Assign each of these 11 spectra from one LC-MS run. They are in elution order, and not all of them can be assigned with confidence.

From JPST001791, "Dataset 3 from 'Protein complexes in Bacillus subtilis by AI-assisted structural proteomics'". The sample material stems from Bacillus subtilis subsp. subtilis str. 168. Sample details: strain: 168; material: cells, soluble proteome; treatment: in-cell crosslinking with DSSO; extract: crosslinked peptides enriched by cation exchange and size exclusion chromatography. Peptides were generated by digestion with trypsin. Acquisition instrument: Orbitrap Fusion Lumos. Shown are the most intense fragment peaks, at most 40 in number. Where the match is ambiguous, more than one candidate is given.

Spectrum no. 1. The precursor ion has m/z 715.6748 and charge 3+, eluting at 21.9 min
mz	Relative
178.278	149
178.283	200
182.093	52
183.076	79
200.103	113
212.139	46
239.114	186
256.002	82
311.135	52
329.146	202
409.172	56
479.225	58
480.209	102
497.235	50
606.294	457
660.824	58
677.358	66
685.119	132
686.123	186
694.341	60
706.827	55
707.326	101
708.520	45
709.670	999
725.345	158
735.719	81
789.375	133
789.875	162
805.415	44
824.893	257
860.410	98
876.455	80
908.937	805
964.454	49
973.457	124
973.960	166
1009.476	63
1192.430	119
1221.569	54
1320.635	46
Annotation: y6+ at 677.358, y7+ +Q at 805.415, y8+ +A at 876.455, y11+ +SEE at 1221.569, y12+ +V at 1320.635, y12++ at 660.824, y13++ +E at 725.345, y14++ +Q at 789.375, y15++ +A at 824.893, y16++ +A at 860.410, y17++ +P at 908.937, y17+++ at 606.294, y18++ +E at 973.457, b2+ +QA at 200.103, b3+ +E at 329.146, b5+ +PA at 497.235, y18-H2O++ at 964.454, b2-H2O+ at 182.093, b2-NH3+ at 183.076, b3-H2O+ at 311.135, b4-NH3+ at 409.172, b5-H2O+ at 479.225, b5-NH3+ at 480.209, precursor-H2O+++ at 709.670, y14++ isotope at 789.875, y18++ isotope at 973.960
Matches:
1. QAEPAAQEVSEEAQSEAKSR (almost certain)
Calculated monoisotopic mass: 2143.9982 Da | Species: Bacillus subtilis | Residues whose order the peaks leave open: Q1-A2, S10-E12, S15-R20

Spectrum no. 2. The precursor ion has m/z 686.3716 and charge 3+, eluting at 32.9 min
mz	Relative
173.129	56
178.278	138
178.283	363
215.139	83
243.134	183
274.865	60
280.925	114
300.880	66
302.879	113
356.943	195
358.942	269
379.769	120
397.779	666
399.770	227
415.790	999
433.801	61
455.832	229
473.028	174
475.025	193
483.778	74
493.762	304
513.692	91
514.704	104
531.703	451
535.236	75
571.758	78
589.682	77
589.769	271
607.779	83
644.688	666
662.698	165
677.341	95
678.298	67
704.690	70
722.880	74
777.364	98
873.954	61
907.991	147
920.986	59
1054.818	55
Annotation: y5+ at 535.236, y7+ +EI at 777.364, y13++ at 722.880, y16++ +IEK at 907.991, b2+ +IE at 243.134, a2+ at 215.139
Matches:
1. IEIEKPKIETVEISDDAK (about even)

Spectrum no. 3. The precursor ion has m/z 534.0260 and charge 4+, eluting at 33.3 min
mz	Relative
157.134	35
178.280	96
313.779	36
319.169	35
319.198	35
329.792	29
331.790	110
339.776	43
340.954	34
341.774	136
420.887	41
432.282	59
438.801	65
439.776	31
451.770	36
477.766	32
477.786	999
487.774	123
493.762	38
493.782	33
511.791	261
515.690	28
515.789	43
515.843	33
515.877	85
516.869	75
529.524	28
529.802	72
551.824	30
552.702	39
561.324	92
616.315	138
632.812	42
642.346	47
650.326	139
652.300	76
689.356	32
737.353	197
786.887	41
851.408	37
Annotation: y3+ +ATK at 319.198, y4+ +L at 432.282, y5+ +E at 561.324, y18+++ at 650.326, b12++ at 652.300, b14++ +IG at 737.353, b15++ +V at 786.887, b16++ +E at 851.408, a2+ at 157.134, precursor-H2O++++ at 529.524
Matches:
1. AIDHEVEGSHVEIGVELATK (highly likely)
Calculated monoisotopic mass: 2132.0750 Da | Species: Bacillus subtilis | Residues whose order the peaks leave open: A1-I2, D3-E12, I13-G14, A18-K20

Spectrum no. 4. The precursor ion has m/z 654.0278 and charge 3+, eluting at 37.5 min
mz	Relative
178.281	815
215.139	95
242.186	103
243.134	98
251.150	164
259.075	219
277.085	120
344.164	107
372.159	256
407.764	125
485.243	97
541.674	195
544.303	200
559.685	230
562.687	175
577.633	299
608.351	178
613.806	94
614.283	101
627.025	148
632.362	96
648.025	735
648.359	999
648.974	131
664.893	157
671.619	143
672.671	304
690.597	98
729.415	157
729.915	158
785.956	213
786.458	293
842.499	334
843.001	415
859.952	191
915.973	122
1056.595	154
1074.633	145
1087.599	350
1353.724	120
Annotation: y5+ at 632.362, y10+ at 1087.599, y10++ at 544.303, y11++ +K at 608.351, y12++ +L at 664.893, y13++ +E at 729.415, y14++ +L at 785.956, y15++ +L at 842.499, b2+ +EM(+15.99) at 277.085, b2-H2O+ at 259.075, b3-H2O+ at 372.159, b4-H2O+ at 485.243, b5-H2O+ at 614.283, precursor-H2O+++ at 648.025, internal-LE-CO at 215.139, internal-LK at 242.186, internal-LE at 243.134, precursor-H2O+++ isotope at 648.359, y13++ isotope at 729.915, y14++ isotope at 786.458, y15++ isotope at 843.001
Matches:
1. EM(+15.99)LLELKPSASIDEIKK (highly likely)
Calculated monoisotopic mass: 1959.0598 Da | Species: Bacillus subtilis | Residues whose order the peaks leave open: E1-M2, P8-I12, D13-K17

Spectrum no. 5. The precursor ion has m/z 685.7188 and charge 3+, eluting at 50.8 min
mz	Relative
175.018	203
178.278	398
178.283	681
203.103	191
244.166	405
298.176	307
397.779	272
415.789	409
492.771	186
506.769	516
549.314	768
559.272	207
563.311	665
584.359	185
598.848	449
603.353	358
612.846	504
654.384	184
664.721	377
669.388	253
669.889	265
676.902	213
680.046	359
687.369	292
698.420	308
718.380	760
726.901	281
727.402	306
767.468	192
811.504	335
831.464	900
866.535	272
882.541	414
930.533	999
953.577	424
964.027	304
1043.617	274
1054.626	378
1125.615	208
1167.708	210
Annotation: y2+ +PK at 244.166, y5+ +VM(+15.99)L at 603.353, y6+ +D at 718.380, y7+ +L at 831.464, y8+ +V at 930.533, y9+ +I at 1043.617, y17++ at 964.027, b5+ at 559.272, b6+ +K at 687.369, b9++ +PDL at 506.769, b10+ +I at 1125.615, b10++ at 563.311, b11++ +V at 612.846, b12++ +L at 669.388, b13++ +D at 726.901, y6-CH4SO+ at 654.384, y7-CH4SO+ at 767.468, y8-CH4SO+ at 866.535, precursor-NH3+++ at 680.046, b12++ isotope at 669.889, b13++ isotope at 727.402
Matches:
1. KAETEKPDLIVLDVM(+15.99)LPK (almost certain)
Calculated monoisotopic mass: 2054.1333 Da | Species: Bacillus subtilis | Residues whose order the peaks leave open: A2-E5, P7-L9, V14-L16, P17-K18

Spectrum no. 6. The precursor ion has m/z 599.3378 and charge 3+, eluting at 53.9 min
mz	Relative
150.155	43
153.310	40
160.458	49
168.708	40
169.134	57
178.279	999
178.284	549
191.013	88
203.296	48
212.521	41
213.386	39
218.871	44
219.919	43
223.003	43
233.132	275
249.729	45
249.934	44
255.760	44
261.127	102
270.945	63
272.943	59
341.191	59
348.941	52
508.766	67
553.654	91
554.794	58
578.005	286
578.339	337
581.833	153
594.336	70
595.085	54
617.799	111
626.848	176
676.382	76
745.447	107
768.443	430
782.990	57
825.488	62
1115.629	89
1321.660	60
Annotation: y7+ at 745.447, y10+ +QEL at 1115.629, y11++ +H at 626.848, y12++ +V at 676.382, y14++ +AL at 768.443, b2+ +M(+15.99)L at 261.127, b6++ at 341.191, b10++ at 554.794, a2+ at 233.132, precursor-CH4SO+++ at 578.005, precursor-CH4SO+++ isotope at 578.339
Matches:
1. M(+15.99)LALVHQELGVELSLK (highly likely)
Calculated monoisotopic mass: 1794.9914 Da | Species: Bacillus subtilis | Residues whose order the peaks leave open: M1-L2, A3-L4, Q7-L9, V11-K16

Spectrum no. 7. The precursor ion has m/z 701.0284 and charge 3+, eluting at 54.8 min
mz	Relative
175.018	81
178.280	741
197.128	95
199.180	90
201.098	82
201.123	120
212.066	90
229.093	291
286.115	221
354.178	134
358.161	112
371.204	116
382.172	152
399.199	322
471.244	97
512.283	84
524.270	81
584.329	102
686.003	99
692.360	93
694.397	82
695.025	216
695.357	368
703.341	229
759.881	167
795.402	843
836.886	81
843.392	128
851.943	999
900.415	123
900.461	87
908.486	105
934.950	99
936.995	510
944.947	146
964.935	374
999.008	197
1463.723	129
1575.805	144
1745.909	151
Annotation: y12++ at 703.341, y13++ +L at 759.881, y14++ +A at 795.402, y15++ +I at 851.943, y16++ +L at 908.486, y17++ +G at 936.995, b2+ +NN at 229.093, b3+ +G at 286.115, b4+ +L at 399.199, b5+ +I at 512.283, b2-NH3+ at 212.066, b4-NH3+ at 382.172, a2+ at 201.098, a4+ at 371.204, precursor-H2O+++ at 695.025, precursor-NH3+++ at 695.357, internal-DEL at 358.161
Matches:
1. NNGLIALGLREDDELM(+15.99)GVR (highly likely)
Calculated monoisotopic mass: 2100.0634 Da | Species: Bacillus subtilis | Residues whose order the peaks leave open: G8-R19

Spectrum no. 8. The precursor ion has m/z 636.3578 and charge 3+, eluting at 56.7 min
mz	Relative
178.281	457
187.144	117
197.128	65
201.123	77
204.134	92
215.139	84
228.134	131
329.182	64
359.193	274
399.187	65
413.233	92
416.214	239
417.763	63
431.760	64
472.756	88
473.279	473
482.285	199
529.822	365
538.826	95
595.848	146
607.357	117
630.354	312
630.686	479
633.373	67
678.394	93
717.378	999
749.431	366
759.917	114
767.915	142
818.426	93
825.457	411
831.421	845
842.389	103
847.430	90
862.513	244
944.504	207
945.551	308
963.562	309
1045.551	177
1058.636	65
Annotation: y2+ +GK at 204.134, y7+ at 717.378, y7++ at 359.193, y8+ +N at 831.421, y8++ at 416.214, y9+ +I at 944.504, y9++ at 472.756, y10+ +T at 1045.551, b2+ +SL at 201.123, b6+ at 607.357, b7+ +A at 678.394, b8+ +A at 749.431, b9+ +L at 862.513, b9++ at 431.760, b10+ +T at 963.562, b10++ at 482.285, b11++ +I at 538.826, b12++ +N at 595.848, b10-H2O+ at 945.551, b11-H2O+ at 1058.636, b11-H2O++ at 529.822, precursor-H2O+++ at 630.354, precursor-NH3+++ at 630.686, internal-LT-CO at 187.144, internal-LT-H2O at 197.128, internal-LT at 215.139, internal-IN at 228.134, internal-TIN at 329.182
Matches:
1. SLHGIVAALTINPESSIGK (almost certain)
Calculated monoisotopic mass: 1906.0524 Da | Species: Bacillus subtilis | Residues whose order the peaks leave open: S1-L2, H3-V6, P13-I17, G18-K19

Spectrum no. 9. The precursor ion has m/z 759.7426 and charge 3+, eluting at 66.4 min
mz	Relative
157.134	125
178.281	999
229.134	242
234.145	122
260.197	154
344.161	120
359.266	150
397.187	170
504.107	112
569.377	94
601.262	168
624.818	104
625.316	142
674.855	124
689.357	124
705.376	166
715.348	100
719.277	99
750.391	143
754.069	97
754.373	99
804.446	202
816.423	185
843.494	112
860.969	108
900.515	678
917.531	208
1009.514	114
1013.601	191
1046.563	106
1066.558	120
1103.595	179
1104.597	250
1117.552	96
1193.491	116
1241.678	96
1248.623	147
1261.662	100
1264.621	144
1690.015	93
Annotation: y2+ +LK at 260.197, y3+ +V at 359.266, y7+ at 843.494, y8+ +G at 900.515, y9+ +I at 1013.601, b8+ at 816.423, b11+ +VDS at 1117.552, b12+ +F at 1264.621, b13++ +I at 689.357, b19++ at 1009.514, precursor-NH3+++ at 754.069
Matches:
1. GDKPTAFVVDSFIGQQEVVLK (highly likely)
Calculated monoisotopic mass: 2276.2052 Da | Species: Bacillus subtilis | Residues whose order the peaks leave open: G1-V8, V9-S11, Q15-V18, L20-K21

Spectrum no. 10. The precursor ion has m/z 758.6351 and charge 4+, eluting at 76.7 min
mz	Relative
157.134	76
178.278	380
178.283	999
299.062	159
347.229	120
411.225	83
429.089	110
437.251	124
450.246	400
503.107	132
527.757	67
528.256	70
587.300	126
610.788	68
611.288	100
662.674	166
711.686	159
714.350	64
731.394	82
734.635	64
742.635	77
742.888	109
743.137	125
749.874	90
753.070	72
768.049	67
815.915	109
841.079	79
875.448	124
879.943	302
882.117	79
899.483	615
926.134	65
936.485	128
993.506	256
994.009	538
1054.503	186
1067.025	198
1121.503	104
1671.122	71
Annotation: y6+ at 731.394, y8+ +PA at 899.483, y8++ at 450.246, b4+ at 437.251, b14++ at 815.915, b15++ +Q at 879.943, b16++ +L at 936.485, b18++ +GG at 993.506, b18+++ at 662.674, b19++ +M(+15.99) at 1067.025, b19+++ at 711.686, precursor-CH4SO++++ at 742.635, internal-PAEL at 411.225, precursor-CH4SO++++ isotope at 742.888, precursor-CH4SO++++ 2nd isotope at 743.137, b18++ isotope at 994.009
Matches:
1. VSHLPDDQFLDHIIQLGGM(+15.99)PAELVENK (highly likely)
Calculated monoisotopic mass: 3030.5121 Da | Species: Bacillus subtilis | Residues whose order the peaks leave open: V1-L4, P5-I14, P20-A21, E22-K27

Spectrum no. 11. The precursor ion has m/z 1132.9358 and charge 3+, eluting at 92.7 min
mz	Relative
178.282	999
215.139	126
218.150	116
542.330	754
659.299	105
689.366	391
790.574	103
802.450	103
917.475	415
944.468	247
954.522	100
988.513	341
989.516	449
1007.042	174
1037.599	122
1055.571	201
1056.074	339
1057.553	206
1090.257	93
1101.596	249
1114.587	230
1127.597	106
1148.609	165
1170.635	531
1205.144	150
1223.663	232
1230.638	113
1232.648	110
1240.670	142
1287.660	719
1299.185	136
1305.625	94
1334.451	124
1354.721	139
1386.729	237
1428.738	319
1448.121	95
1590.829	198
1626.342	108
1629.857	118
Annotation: y2+ +AK at 218.150, y5+ +PNL at 542.330, y6+ +M(+15.99) at 689.366, y7+ +I at 802.450, y8+ +D at 917.475, y9+ +A at 988.513, y10+ +L at 1101.596, y11+ +E at 1230.638, y12+ +G at 1287.660, y13+ +V at 1386.729, b6+ at 659.299, b9+ +ATI at 944.468, b10+ +L at 1057.553, b11+ +I at 1170.635, b22++ at 1055.571, b24++ +GE at 1148.609, b25++ +L at 1205.144, b26++ +A at 1240.670, b28++ +DI at 1354.721, y10-CH4SO+ at 1037.599, y12-CH4SO+ at 1223.663, internal-TI at 215.139, b22++ isotope at 1056.074
Matches:
1. TKNEADATILIGGGGLTGVELVGELADIM(+15.99)PNLAK (highly likely)
Calculated monoisotopic mass: 3395.7858 Da | Species: Bacillus subtilis | Residues whose order the peaks leave open: T1-D6, A7-I9, G12-L21, P30-L32, A33-K34